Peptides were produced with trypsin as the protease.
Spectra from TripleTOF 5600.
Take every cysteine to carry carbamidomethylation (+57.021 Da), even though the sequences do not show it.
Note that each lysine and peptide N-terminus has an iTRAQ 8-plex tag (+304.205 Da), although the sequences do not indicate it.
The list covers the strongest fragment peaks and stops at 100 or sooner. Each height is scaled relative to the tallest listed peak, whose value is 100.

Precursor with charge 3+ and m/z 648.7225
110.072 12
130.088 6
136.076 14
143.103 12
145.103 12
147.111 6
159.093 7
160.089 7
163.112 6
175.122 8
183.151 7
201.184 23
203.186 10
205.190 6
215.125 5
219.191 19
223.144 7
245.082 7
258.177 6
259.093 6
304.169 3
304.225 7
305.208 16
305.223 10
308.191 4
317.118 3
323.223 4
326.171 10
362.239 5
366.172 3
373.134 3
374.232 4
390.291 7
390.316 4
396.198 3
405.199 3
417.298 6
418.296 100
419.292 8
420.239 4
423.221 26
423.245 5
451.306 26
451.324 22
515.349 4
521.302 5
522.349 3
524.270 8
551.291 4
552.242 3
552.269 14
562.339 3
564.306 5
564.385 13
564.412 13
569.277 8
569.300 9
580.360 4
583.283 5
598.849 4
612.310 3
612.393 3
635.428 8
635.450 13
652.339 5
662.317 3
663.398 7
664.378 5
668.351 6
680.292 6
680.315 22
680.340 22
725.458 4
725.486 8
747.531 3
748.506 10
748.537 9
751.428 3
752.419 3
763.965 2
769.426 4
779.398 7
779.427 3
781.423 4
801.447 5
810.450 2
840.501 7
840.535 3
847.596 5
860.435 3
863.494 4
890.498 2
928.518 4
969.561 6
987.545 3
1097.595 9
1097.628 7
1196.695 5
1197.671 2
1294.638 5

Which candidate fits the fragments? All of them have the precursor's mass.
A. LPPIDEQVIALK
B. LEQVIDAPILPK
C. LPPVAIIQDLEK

A fits best.

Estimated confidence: 0.99
Fragment assignments:
326.171,int(PID)
418.296,b1
451.324,y1
515.349,b2
552.269,int(PPIDE)
564.412,y2
612.393,b3
635.450,y3
725.486,b4
748.537,y4
763.965,y11(2+)
840.501,b5
847.596,y5
969.561,b6
1097.628,b7
1196.695,b8